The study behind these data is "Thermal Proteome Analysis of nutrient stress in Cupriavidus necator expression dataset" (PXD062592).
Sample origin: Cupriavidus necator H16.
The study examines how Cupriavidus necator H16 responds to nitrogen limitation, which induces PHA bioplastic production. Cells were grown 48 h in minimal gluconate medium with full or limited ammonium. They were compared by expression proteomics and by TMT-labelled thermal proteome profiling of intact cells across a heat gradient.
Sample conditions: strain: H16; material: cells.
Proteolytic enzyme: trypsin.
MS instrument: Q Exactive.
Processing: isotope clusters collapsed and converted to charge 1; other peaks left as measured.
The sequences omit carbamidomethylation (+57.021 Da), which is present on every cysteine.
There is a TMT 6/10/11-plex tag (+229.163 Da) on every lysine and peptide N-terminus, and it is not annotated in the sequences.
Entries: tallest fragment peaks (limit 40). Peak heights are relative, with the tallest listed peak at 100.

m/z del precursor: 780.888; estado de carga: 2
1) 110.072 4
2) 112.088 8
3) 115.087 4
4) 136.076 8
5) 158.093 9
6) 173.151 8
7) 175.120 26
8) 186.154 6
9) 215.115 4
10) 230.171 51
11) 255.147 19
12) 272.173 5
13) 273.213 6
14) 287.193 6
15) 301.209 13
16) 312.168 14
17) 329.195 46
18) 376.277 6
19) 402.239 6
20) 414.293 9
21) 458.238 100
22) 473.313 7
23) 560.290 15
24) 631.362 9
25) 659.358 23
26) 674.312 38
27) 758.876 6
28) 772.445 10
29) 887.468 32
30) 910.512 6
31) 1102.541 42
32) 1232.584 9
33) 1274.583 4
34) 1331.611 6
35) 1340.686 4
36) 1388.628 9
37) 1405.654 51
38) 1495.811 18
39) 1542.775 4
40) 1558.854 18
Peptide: GGDTVIDTDEGPR [high, 99%]
Matched intensity: 70%; Bonds covered: 10 of 12; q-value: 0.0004; Neutral mass: 1559.761 Da
Fragment annotation: 458.24: y4; 230.17: tag ion; 329.20: y3; 1102.54: y10; 674.31: y6; 887.47: b7; 175.12: y1; 659.36: b5; 255.15: y2-NH3; 560.29: b4; 312.17: y3-NH3; 772.45: b6; 631.36: a5; 1232.58: b10; 158.09: y1-NH3; 112.09: immonium R-NH3; 287.19: b1; 272.17: y2; 1274.58: y12